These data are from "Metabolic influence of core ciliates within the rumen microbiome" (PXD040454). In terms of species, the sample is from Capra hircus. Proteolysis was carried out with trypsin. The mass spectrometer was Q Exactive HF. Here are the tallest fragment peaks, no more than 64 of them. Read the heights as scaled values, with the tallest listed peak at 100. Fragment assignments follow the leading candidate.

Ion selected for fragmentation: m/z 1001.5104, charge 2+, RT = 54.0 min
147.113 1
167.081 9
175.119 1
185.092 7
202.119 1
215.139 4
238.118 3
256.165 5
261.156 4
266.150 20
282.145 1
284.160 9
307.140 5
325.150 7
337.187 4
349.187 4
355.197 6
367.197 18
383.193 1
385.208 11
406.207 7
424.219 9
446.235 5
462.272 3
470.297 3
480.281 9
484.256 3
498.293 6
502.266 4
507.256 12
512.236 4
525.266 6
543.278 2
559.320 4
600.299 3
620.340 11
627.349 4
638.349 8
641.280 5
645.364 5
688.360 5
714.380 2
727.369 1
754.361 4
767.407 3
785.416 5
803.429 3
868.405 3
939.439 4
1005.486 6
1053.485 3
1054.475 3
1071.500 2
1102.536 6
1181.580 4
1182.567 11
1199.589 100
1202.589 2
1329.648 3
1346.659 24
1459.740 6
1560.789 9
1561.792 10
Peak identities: 147.113 y1 | 261.156 y2 | 446.235 y4 | 559.320 y5 | 688.360 y6 | 1005.486 y9 | 1102.536 y10 | 1199.589 y11 | 600.299 y11^2 | 1346.659 y12 | 1459.740 y13 | 1560.789 y14 | 543.278 b6 | 803.429 b8 | 1181.580 y11-18 | 1182.567 y11-17 | 238.118 b3-18 | 325.150 b4-18 | 424.219 b5-18 | 525.266 b6-18 | 638.349 b7-18 | 785.416 b8-18 | 167.081 internal PS-18 | 185.092 internal PS | 215.139 internal TL | 266.150 internal PSV-18 | 282.145 internal PPS | 284.160 internal PSV | 355.197 internal APSV | 383.193 internal PPST | 385.208 internal PSVT | 498.293 internal PSVTL | 512.236 internal PPSTE | 641.280 internal PPSTEE | 645.364 internal PSVTLF | 1561.792 y14 isotope
First choice: SAPSVTLFPPSTEELNANK, 98%
Modified residues: none
Formula: C88H140N22O31
Monoisotopic mass: 2001.0055 Da
Mass error: +0.4 ppm
Matched intensity: 73%
Cleavages seen: 11 of 18
Order taken from the database: S1-V5, S11-E13, N16-A17